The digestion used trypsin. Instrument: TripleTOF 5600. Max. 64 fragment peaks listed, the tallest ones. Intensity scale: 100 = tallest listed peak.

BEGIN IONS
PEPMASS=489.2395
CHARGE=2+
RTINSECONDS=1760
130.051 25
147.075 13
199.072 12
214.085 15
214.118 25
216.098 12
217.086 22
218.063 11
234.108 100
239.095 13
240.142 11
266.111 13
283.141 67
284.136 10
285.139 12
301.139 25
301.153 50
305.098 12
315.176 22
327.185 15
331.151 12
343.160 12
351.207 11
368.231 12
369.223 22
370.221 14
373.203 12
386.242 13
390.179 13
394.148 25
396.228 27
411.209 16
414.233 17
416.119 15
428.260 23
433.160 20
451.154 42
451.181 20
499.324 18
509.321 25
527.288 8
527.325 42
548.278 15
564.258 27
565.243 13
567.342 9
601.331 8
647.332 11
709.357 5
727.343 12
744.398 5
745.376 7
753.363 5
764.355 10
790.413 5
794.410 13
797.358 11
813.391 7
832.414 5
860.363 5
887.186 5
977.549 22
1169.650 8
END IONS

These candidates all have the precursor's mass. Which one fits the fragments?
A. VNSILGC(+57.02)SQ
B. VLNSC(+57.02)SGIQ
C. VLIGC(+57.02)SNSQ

It's A: VNSILGC(+57.02)SQ. Number of matched b and y ions: 8 for A, 2 for B and 2 for C.

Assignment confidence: high
Fragment ions:
mz,ion
147.08,y1
234.11,y2
451.15,y4
764.36,y7
214.12,b2
301.15,b3
414.23,b4
527.33,b5
130.05,y1-NH3
216.10,y2-H2O
217.09,y2-NH3
283.14,b3-H2O
396.23,b4-H2O
727.34,b7-NH3
813.39,b8-H2O
499.32,a5